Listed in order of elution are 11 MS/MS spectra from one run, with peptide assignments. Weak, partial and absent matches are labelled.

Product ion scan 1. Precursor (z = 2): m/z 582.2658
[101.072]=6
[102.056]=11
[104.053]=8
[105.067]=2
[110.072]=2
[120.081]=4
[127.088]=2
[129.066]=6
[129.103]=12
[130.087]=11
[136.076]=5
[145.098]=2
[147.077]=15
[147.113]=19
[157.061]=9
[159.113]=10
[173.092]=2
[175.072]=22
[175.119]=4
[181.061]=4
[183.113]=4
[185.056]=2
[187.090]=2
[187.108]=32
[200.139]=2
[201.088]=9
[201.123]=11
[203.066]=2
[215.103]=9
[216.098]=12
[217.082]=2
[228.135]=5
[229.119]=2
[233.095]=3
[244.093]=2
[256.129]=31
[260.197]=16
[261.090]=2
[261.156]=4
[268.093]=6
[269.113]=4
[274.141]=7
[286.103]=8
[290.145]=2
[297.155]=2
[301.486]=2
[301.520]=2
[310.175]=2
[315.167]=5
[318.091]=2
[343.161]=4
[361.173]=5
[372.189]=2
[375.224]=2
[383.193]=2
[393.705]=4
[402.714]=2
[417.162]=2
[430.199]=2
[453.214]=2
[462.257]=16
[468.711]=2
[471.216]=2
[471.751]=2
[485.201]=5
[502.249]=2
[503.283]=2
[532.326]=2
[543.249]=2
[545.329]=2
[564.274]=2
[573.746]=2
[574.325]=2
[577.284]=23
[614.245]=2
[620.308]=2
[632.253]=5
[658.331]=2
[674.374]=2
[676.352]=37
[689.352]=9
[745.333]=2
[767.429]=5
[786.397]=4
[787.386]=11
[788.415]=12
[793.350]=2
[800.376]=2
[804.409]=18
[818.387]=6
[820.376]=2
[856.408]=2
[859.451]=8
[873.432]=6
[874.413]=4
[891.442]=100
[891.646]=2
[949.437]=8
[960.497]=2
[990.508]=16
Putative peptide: DVMEDAIENK, 95%
Fragment assignments:
102.056  Imm-E
104.053  Imm-M
129.103  y1-H2O
130.087  y1-NH3
147.113  y1
187.108  a2
215.103  b2
261.156  y2
372.189  y3-H2O
503.283  y4
573.746  p-NH3++
574.325  y5
689.352  y6
800.376  y7-H2O
818.387  y7
949.437  y8

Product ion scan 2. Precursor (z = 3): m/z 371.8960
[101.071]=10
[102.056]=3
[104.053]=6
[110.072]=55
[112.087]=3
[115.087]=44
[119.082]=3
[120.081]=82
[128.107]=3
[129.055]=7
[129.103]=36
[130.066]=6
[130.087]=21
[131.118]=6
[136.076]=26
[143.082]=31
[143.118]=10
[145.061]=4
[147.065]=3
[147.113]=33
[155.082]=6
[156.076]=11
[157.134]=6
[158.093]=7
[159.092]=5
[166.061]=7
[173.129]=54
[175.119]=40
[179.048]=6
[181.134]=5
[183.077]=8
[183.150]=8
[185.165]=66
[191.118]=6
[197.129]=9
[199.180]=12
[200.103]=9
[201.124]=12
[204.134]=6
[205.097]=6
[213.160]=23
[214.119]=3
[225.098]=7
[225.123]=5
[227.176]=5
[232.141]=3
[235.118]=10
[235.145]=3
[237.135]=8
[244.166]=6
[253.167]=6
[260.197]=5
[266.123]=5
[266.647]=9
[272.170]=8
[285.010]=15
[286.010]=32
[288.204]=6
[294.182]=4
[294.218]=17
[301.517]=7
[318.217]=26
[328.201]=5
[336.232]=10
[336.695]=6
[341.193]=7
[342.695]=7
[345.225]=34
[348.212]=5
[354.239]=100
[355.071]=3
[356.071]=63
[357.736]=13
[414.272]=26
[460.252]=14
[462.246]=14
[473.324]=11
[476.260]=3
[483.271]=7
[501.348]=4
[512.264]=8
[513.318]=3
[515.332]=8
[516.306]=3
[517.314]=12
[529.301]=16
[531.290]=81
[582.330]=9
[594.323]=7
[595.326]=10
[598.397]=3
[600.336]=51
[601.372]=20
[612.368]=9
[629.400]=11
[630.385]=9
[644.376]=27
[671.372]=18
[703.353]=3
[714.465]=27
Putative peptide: AQTVLQK[Carbamidomethyl]LR, 30%
Fragment assignments:
101.071  Imm-Q
112.087  Imm-R-NH3
158.093  y1-NH3
175.119  y1
183.077  b2-NH3
200.103  b2
288.204  y2
357.736  y5++
473.324  y3
714.465  y5

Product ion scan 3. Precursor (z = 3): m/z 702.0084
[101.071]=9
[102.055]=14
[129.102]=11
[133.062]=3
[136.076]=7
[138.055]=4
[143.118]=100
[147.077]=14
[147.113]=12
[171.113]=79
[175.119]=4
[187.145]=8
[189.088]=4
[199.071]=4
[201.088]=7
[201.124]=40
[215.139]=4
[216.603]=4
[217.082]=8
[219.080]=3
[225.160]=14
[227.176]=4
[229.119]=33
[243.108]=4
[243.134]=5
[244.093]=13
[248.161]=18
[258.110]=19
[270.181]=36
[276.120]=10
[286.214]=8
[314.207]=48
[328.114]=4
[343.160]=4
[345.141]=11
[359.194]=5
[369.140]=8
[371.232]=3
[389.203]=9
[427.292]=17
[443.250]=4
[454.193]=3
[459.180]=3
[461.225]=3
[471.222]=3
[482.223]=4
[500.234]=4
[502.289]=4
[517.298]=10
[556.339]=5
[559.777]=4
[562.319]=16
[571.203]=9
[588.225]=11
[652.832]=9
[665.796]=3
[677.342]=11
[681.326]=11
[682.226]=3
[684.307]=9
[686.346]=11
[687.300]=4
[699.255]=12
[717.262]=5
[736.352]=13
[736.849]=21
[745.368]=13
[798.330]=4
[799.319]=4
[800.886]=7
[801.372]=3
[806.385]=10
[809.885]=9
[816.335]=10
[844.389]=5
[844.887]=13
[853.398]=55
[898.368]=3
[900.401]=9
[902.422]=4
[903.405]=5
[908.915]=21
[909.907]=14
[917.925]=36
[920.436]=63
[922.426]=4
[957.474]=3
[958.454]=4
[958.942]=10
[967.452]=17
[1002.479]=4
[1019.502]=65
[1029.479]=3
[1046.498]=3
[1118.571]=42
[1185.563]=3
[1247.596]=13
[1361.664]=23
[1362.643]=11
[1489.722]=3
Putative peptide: GLVESEQNEVVNEDK[Carbamidomethyl]ETK, 75%
Fragment assignments:
101.071  Imm-Q
102.055  Imm-E
129.102  y1-H2O
143.118  a2
147.113  y1
171.113  b2
189.088  internal-ES-CO
199.071  internal-ES-H2O
201.124  internal-VE-CO
217.082  internal-ES
229.119  internal-VE
243.108  internal-QN
244.093  internal-NE
248.161  y2
258.110  internal-EQ
270.181  b3
343.160  internal-NEV
345.141  internal-SEQ
359.194  y3-H2O
459.180  internal-SEQN
471.222  internal-QNEV
559.777  y9++
562.319  y4
677.342  y5
681.326  y11++
736.352  y12-H2O++
736.849  y12-NH3++
745.368  y12++
800.886  y13-H2O++
801.372  y13-NH3++
806.385  y6
809.885  y13++
844.389  y14-H2O++
844.887  y14-NH3++
853.398  y14++
902.422  y7-H2O
903.405  y7-NH3
908.915  y15-H2O++
917.925  y15++
920.436  y7
958.454  y16-H2O++
958.942  y16-NH3++
967.452  y16++
1002.479  y8-NH3
1019.502  y8
1118.571  y9
1247.596  y10
1361.664  y11
1489.722  y12

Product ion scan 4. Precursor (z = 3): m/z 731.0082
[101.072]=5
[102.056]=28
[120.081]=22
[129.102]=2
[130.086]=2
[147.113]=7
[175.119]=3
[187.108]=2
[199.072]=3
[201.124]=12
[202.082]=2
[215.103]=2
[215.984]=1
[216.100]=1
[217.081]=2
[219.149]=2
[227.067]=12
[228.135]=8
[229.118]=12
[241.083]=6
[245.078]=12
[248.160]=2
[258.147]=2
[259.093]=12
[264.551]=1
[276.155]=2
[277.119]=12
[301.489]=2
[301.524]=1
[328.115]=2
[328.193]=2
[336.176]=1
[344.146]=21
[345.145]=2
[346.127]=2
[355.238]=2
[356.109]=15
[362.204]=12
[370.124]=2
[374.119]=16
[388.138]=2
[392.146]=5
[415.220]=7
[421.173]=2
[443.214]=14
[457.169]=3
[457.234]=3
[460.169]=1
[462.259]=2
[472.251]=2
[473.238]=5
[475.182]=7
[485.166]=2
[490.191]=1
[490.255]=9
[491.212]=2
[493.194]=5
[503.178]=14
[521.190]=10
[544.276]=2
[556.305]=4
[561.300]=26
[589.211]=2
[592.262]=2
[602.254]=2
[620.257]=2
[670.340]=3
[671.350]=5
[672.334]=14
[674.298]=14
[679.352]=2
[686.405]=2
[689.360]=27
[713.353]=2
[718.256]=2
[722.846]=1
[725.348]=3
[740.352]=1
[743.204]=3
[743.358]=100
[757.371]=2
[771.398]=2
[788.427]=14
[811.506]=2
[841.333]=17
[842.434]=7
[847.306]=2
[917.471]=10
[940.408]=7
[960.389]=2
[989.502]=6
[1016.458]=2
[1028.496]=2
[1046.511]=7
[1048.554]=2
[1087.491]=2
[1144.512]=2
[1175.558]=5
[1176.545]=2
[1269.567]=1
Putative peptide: VEDVINSEEEEEVQAQNTK with an M+1 precursor, 99%
Species: Gallus gallus
Fragment assignments:
101.072  Imm-Q
102.056  Imm-E
129.102  y1-H2O
130.086  y1-NH3
147.113  y1
201.124  a2
229.118  b2
248.160  y2
328.115  internal-SEE-H2O
336.176  y6-H2O++
344.146  b3
346.127  internal-SEE
362.204  y3
370.124  internal-EEE-H2O
388.138  internal-EEE
415.220  a4
443.214  b4
460.169  internal-NSEE
472.251  y4-H2O
473.238  y4-NH3
544.276  y5-NH3
556.305  b5
561.300  y5
670.340  b6
671.350  y6-H2O
672.334  y6-NH3
689.360  y6
740.352  b7-NH3
757.371  b7
771.398  y7-NH3
788.427  y7
917.471  y8
1028.496  y9-H2O
1046.511  y9
1144.512  b10
1175.558  y10

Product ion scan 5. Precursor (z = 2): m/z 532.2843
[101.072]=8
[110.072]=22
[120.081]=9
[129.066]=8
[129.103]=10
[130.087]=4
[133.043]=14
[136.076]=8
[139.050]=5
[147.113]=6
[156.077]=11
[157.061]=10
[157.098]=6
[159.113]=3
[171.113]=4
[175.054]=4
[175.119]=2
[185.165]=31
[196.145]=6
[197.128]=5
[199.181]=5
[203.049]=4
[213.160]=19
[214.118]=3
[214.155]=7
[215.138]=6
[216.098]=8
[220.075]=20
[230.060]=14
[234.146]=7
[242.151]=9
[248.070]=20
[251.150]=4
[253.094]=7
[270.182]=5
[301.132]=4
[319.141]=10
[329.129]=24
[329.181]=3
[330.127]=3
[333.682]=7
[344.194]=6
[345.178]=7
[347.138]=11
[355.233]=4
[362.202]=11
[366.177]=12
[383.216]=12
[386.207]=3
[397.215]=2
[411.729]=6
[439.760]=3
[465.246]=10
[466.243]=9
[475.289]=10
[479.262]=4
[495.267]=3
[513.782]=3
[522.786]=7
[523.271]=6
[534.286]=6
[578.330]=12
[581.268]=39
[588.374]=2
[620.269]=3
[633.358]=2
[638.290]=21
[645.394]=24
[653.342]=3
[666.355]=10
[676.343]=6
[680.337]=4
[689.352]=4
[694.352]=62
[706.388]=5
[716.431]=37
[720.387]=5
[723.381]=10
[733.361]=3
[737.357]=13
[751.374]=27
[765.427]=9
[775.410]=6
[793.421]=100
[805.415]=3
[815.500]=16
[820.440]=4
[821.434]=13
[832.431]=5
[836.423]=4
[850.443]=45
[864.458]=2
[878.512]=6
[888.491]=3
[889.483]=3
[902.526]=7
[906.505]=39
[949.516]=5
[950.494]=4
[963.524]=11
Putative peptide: C[Carbamidomethyl]SVAGLLQSK with an M+1 precursor, 99%
Species: Gallus gallus
Fragment assignments:
101.072  Imm-Q
129.103  y1-H2O
130.087  y1-NH3
133.043  a1
147.113  y1
220.075  a2
230.060  b2-H2O
234.146  y2
242.151  internal-AGL
248.070  b2
319.141  a3
329.129  b3-H2O
329.181  internal-LQS
344.194  y3-H2O
345.178  y3-NH3
347.138  b3
355.233  internal-LLQ
362.202  y3
475.289  y4
522.786  p-H2O++
523.271  p-NH3++
588.374  y5
645.394  y6
716.431  y7
815.500  y8
902.526  y9

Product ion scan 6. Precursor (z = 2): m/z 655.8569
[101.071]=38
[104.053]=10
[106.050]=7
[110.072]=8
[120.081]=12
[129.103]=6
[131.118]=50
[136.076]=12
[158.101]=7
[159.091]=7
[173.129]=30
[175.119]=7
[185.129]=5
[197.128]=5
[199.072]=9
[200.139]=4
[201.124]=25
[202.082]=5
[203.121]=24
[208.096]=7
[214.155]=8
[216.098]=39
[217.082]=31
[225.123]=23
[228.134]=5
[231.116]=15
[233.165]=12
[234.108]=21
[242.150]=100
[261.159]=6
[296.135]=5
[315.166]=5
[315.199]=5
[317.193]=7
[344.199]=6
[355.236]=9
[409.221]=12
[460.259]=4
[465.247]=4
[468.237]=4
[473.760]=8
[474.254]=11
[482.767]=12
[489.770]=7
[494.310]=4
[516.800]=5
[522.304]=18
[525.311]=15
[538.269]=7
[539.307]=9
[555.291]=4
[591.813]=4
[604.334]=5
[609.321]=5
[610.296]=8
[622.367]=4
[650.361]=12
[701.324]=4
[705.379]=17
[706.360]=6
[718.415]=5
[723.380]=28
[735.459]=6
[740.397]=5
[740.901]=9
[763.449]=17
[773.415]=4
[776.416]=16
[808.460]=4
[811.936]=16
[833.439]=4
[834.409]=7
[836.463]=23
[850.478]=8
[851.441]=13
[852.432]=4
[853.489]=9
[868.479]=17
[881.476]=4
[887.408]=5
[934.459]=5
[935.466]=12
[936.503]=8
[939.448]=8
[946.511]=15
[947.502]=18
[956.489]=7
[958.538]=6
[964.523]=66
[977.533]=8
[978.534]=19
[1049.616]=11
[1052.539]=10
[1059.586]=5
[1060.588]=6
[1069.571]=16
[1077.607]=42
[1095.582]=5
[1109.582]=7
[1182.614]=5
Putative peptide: LQLGTHISNLQS, 99%
Fragment assignments:
101.071  Imm-Q
106.050  y1
110.072  Imm-H
173.129  internal-IS-CO
200.139  internal-NL-CO
201.124  internal-IS
202.082  internal-SN
214.155  a2
216.098  y2-H2O
217.082  y2-NH3
225.123  b2-NH3
228.134  internal-NL
234.108  y2
242.150  b2
296.135  internal-GTH
315.166  internal-ISN
355.236  b3
409.221  internal-LGTH
473.760  b9-H2O++
474.254  b9-NH3++
482.767  b9++
539.307  b10++
622.367  a6
650.361  b6
763.449  b7
850.478  b8
939.448  y9-NH3
946.511  b9-H2O
947.502  b9-NH3
956.489  y9
964.523  b9
1049.616  a10
1052.539  y10-NH3
1059.586  b10-H2O
1060.588  b10-NH3
1069.571  y10
1077.607  b10

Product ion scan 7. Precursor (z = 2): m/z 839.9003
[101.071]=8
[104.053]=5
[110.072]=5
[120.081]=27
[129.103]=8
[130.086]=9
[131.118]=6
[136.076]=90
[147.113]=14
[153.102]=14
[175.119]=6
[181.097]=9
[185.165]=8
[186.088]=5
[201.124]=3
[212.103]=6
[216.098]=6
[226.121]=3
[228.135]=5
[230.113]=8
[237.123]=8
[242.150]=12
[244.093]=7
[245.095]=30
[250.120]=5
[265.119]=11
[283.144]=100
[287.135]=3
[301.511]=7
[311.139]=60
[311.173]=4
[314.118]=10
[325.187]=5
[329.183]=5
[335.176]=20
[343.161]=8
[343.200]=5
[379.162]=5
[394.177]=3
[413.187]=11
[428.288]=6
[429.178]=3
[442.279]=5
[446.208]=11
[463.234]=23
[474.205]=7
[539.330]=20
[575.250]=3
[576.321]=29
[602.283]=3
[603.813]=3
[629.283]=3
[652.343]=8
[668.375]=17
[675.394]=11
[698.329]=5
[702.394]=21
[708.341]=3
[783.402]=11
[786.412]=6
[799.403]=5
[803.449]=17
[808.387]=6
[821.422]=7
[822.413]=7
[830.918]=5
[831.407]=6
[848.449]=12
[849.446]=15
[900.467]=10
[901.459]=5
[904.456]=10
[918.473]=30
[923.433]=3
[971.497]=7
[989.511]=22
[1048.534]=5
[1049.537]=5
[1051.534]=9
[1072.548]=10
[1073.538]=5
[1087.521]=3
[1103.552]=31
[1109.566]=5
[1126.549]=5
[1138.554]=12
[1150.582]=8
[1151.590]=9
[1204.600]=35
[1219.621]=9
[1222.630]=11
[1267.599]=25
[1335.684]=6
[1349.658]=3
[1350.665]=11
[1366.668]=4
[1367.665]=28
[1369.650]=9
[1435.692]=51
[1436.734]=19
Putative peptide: YFYTNADQVIQGMK with an M+1 precursor, 99%
Species: Gallus gallus
Fragment assignments:
101.071  Imm-Q
104.053  Imm-M
120.081  Imm-F
129.103  y1-H2O
130.086  y1-NH3
136.076  Imm-Y
147.113  y1
186.088  internal-NA
216.098  internal-TN
228.135  internal-QV
237.123  internal-YT-CO
242.150  internal-IQ
244.093  internal-DQ
265.119  internal-YT
283.144  a2
287.135  internal-TNA
311.139  b2
335.176  y3
343.161  internal-DQV
379.162  internal-YTN
446.208  a3
463.234  y4
474.205  b3
575.250  b4
576.321  y5
675.394  y6
786.412  y7-NH3
803.449  y7
900.467  y8-H2O
918.473  y8
971.497  y9-H2O
989.511  y9
1103.552  y10
1204.600  y11
1349.658  y12-H2O
1350.665  y12-H2O iso1
1367.665  y12

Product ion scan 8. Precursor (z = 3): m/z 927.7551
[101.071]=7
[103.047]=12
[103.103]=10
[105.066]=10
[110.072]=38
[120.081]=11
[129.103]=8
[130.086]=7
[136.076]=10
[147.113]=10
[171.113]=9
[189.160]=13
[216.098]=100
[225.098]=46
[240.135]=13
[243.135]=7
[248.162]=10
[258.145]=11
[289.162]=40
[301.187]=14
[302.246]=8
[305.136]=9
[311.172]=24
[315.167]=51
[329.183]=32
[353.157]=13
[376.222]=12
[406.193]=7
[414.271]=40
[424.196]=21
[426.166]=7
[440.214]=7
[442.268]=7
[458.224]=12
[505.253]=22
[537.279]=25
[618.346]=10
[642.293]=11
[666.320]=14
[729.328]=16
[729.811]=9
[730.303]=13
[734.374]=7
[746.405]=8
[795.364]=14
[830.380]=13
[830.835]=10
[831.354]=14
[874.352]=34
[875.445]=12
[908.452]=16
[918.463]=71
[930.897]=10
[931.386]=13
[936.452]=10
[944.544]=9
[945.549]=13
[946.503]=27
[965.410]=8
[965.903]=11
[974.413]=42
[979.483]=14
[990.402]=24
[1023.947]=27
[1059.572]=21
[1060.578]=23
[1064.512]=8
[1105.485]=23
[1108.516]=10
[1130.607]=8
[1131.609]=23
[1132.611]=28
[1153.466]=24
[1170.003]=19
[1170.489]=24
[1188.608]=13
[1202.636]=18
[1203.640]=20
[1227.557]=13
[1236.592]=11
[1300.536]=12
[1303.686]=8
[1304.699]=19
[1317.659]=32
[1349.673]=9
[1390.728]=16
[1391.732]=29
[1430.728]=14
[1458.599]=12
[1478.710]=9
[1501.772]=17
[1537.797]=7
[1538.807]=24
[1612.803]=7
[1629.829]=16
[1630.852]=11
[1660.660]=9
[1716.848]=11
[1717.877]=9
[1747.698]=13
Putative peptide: LGSAIEYVSISSDGTFYC[Carbamidomethyl]TSHTDNR with an M+1 precursor, 99%
Fragment assignments:
110.072  Imm-H
120.081  Imm-F
136.076  Imm-Y
171.113  b2
216.098  internal-GSA
240.135  b3-H2O
258.145  b3
289.162  y2
301.187  a4
311.172  b4-H2O
329.183  b4
414.271  a5
442.268  b5
642.293  y5
729.328  y6
729.811  y12++
734.374  b7
830.380  y7
830.835  y14++
874.352  y15++
930.897  y16++
965.410  y17-H2O++
965.903  y17-NH3++
974.413  y17++
990.402  y8
1023.947  y18++
1105.485  y19++
1153.466  y9
1170.003  y20++
1300.536  y10
1458.599  y12
1660.660  y14
1747.698  y15

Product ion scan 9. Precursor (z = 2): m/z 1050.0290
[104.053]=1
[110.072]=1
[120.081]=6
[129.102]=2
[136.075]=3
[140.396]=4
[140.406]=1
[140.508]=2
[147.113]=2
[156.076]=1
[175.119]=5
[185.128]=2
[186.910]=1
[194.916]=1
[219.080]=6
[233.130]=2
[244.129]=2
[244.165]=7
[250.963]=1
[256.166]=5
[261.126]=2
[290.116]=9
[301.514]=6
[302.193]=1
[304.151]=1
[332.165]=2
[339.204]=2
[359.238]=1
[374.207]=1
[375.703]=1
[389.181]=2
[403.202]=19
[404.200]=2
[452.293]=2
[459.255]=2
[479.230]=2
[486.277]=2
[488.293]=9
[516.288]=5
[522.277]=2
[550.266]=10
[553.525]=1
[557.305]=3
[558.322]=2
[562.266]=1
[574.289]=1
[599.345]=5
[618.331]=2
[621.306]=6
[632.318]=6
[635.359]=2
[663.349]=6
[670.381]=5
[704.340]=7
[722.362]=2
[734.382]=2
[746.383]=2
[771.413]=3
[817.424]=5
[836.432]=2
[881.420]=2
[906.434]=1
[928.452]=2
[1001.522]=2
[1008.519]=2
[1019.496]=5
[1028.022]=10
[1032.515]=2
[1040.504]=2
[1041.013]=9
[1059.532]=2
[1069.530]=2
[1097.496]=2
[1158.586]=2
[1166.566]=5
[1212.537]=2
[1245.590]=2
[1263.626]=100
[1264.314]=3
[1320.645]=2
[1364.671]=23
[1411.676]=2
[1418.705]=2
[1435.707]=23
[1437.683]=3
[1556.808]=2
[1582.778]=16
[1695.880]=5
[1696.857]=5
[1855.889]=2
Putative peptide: IAAM[Oxidation]LFATPPTSTYEEALR with an M+1 precursor, 99%
Species: Gallus gallus
Fragment assignments:
104.053  Imm-M
120.081  Imm-F
136.075  Imm-Y
175.119  y1
185.128  b2
219.080  internal-AM[Oxidation]
233.130  internal-M[Oxidation]L-CO
256.166  b3
261.126  internal-M[Oxidation]L
290.116  internal-AAM[Oxidation]
332.165  internal-AM[Oxidation]L
339.204  b4-CH4SO
359.238  y3
403.202  b4
479.230  internal-AM[Oxidation]LF
488.293  a5
516.288  b5
632.318  y11++
635.359  a6
663.349  b6
734.382  b7
817.424  b8-H2O
881.420  y7
1041.013  p-NH3++
1069.530  y9
1166.566  y10
1245.590  y11-H2O
1263.626  y11
1364.671  y12
1418.705  y13-NH3
1435.707  y13
1582.778  y14
1695.880  y15

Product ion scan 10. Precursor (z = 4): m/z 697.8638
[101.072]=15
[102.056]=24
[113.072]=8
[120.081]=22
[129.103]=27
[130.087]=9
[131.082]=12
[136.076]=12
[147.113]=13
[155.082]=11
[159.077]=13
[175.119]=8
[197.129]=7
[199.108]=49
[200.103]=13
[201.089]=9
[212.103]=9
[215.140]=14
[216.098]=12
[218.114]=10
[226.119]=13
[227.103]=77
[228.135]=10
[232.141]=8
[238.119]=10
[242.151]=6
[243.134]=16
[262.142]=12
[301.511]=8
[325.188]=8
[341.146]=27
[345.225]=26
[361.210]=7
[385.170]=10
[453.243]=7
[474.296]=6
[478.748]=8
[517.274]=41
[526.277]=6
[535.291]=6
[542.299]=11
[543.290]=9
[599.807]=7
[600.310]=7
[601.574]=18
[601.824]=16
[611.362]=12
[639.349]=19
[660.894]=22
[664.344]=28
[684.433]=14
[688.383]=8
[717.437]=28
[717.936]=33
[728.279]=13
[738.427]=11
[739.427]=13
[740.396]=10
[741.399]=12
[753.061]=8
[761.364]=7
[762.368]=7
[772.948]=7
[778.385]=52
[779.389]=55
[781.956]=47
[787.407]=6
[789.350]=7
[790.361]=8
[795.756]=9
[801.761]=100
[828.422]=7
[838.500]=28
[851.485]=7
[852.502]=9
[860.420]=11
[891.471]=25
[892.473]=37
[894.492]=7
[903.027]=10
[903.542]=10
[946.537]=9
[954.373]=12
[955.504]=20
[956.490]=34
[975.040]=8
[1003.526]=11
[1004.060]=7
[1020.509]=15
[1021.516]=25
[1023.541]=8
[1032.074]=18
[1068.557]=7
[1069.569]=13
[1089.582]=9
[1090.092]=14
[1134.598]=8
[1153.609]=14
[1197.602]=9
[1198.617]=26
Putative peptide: GTPEPGADGGGSEIELVFRPHPLLVDK with an M+1 precursor, 99%
Species: Gallus gallus
Fragment assignments:
102.056  Imm-E
120.081  Imm-F
129.103  y1-H2O
130.087  y1-NH3
131.082  a2
147.113  y1
159.077  b2
226.119  internal-PGA
228.135  a3
238.119  b3-H2O
262.142  y2
341.146  internal-PGAD
361.210  y3
385.170  b4
474.296  y4
611.362  y10++
660.894  y11++
684.433  y6
688.383  y19+++
717.437  y12++
717.936  y12++ iso1
772.948  y13-H2O++
781.956  y13++
801.761  y23+++
838.500  y14++
903.027  y15++
946.537  y16++
975.040  y17++
1032.074  y19++
1089.582  y20++
1090.092  y20++ iso1
1153.609  y22++

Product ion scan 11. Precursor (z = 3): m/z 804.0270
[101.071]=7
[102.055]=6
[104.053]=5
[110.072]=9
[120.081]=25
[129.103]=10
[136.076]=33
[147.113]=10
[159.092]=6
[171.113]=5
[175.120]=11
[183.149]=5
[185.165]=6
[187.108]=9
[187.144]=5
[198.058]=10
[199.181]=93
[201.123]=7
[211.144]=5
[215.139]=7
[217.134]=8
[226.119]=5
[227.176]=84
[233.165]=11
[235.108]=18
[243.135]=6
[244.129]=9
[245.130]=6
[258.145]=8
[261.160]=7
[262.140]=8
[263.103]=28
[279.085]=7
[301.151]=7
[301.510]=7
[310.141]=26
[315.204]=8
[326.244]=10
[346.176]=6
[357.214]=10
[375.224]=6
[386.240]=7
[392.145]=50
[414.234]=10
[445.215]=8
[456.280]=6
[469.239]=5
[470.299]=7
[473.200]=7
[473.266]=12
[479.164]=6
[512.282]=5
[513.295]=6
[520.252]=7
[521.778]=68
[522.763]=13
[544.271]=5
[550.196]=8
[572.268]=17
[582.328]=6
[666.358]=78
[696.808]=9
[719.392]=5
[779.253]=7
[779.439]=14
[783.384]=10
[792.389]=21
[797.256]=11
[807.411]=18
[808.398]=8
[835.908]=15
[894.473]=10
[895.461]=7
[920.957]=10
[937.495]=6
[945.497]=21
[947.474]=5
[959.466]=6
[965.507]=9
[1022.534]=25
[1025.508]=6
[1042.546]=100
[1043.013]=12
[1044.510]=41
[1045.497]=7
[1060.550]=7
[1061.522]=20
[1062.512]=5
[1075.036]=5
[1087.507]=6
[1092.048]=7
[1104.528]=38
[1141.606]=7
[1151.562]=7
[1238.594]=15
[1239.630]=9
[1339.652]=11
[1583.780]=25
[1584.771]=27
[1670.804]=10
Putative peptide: MM[Oxidation]EAASC[Carbamidomethyl]PPDYVPPEIFHFR, 65% / M[Oxidation]MEAASC[Carbamidomethyl]PPDYVPPEIFHFR, 25%
The site of the modification is ambiguous.
Species: Gallus gallus
Fragment assignments, taking the likeliest candidate:
102.055  Imm-E
104.053  Imm-M
110.072  Imm-H
120.081  Imm-F
136.076  Imm-Y
175.120  y1
279.085  b2
310.141  internal-PPD
479.164  b4
521.778  y8++
550.196  b5
719.392  y5
779.253  b7-H2O
797.256  b7
807.411  y13++
945.497  y7
1025.508  y8-NH3
1042.546  y8
1141.606  y9

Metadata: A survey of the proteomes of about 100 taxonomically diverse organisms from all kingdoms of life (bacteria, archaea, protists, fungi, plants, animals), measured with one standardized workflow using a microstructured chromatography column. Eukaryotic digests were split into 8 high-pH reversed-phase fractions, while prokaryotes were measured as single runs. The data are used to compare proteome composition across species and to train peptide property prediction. Recorded for this sample: organism: Gallus gallus; fraction: high-pH fraction 7. Proteolysis: trypsin. Mass spectrometer Q Exactive, fragmentation HCD.